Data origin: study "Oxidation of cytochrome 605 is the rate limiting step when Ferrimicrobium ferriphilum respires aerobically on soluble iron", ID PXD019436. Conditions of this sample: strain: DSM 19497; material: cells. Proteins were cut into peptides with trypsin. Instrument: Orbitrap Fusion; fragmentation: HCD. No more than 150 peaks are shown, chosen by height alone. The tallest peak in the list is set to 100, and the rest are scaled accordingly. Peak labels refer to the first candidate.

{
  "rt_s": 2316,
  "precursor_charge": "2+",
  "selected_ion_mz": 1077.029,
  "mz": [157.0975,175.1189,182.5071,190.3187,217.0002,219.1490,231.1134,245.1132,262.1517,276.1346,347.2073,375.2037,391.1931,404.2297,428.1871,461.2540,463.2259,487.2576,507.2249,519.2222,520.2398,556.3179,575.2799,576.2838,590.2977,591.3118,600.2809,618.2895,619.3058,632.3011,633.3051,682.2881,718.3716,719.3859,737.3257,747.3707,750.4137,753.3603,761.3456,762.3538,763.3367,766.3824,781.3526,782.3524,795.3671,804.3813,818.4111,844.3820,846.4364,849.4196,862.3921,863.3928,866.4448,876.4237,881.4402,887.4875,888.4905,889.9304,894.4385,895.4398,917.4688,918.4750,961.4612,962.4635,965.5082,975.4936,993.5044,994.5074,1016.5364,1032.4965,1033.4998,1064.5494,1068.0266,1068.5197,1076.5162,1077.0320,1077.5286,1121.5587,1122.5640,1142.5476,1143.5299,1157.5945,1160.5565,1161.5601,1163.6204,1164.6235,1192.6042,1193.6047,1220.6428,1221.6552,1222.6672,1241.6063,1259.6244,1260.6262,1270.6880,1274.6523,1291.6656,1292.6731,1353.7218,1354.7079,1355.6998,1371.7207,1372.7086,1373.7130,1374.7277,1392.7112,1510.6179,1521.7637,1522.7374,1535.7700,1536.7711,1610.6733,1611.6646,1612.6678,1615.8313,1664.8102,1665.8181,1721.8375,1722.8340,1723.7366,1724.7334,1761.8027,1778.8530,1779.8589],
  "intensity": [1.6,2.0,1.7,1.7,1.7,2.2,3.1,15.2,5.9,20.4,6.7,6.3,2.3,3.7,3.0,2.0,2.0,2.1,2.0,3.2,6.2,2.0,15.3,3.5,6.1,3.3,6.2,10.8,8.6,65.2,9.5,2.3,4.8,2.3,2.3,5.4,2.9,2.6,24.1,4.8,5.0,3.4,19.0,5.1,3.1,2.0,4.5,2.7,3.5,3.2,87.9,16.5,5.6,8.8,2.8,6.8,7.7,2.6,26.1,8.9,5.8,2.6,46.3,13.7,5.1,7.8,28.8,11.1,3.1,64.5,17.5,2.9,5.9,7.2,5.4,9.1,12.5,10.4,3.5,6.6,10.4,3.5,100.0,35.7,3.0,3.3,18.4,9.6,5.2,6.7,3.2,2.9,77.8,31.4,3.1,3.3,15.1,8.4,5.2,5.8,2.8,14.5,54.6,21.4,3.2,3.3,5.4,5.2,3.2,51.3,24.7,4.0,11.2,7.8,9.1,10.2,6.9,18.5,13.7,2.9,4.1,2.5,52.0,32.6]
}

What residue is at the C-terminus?
The residue is arginine (R).

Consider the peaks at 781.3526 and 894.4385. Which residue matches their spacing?
The interval measures 113.0859 and matches leucine or isoleucine (L/I), residue mass 113.0841.

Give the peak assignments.
- internal VG, 157.0975
- y1, 175.1189
- y2, 262.1517
- b3, 276.1346
- a4, 347.2073
- b4, 375.2037
- y3, 391.1931
- y5, 575.2799
- y5 M+1, 576.2838
- a7, 590.2977
- b7-H2O, 600.2809
- b7, 618.2895
- y6, 632.3011
- y6 M+1, 633.3051
- a8, 753.3603
- y7, 761.3456
- y7 M+1, 762.3538
- b8-H2O, 763.3367
- b8, 781.3526
- b8 M+1, 782.3524
- y8-H2O, 844.3820
- y8, 862.3921
- y8 M+1, 863.3928
- a9, 866.4448
- b9-H2O, 876.4237
- y17^2, 889.9304
- b9, 894.4385
- b9 M+1, 895.4398
- y9, 961.4612
- y9 M+1, 962.4635
- a10, 965.5082
- b10-H2O, 975.4936
- b10, 993.5044
- b10 M+1, 994.5074
- y10, 1032.4965
- y10 M+1, 1033.4998
- prec-H2O^2, 1068.0266
- prec-H2O^2 M+1, 1068.5197
- prec^2, 1077.0320
- prec^2 M+1, 1077.5286
- b11, 1121.5587
- b11 M+1, 1122.5640
- y11-H2O, 1142.5476
- y11-NH3, 1143.5299
- y11, 1160.5565
- y11 M+1, 1161.5601
- b12, 1192.6042
- b12 M+1, 1193.6047
- y12-H2O, 1241.6063
- y12, 1259.6244
- y12 M+1, 1260.6262
- b13-NH3, 1274.6523
- b13, 1291.6656
- b13 M+1, 1292.6731
- y13-H2O, 1354.7079
- y13-H2O M+1, 1355.6998
- y13, 1372.7086
- y13 M+1, 1373.7130
- y13 M+2, 1374.7277
- b14, 1392.7112
- b15, 1521.7637
- y14, 1535.7700
- y14 M+1, 1536.7711
- y15, 1664.8102
- y15 M+1, 1665.8181
- y16, 1721.8375
- y16 M+1, 1722.8340
- y17, 1778.8530
- y17 M+1, 1779.8589

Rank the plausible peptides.
GAFVGGEYLVQAVTEGPSESR (firm)

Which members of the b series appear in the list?
b3, b4, b7, b8, b9, b10, b11, b12, b13, b14 and b15.

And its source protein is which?
4-(Hydroxymethyl)benzenesulfonate dehydrogenase TsaD1 (tsaD1, A0A0D8FVS9), residues 477 to 497.